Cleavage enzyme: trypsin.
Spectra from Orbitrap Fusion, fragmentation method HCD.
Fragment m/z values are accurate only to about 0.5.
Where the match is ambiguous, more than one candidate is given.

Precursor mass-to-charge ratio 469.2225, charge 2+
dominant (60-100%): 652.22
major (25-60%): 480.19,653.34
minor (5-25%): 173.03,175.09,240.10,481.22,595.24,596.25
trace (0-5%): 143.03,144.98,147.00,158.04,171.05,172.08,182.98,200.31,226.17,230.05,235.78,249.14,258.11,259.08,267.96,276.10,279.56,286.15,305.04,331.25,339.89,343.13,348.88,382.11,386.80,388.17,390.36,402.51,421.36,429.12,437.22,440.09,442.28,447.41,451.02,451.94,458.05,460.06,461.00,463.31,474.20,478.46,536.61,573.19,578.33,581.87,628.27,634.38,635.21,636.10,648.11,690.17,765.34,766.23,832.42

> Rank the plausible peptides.
DGIGDGFTR
Confidence in the match: secure, 99%

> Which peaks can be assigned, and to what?
175.09  y1
276.10  y2
480.19  y4
595.24  y5
652.22  y6
765.34  y7
173.03  b2
286.15  b3
343.13  b4
635.21  y6-NH3
440.09  b5-H2O
481.22  y4 iso1
596.25  y5 iso1
653.34  y6 iso1
766.23  y7 iso1

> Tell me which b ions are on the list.
b2, b3 and b4.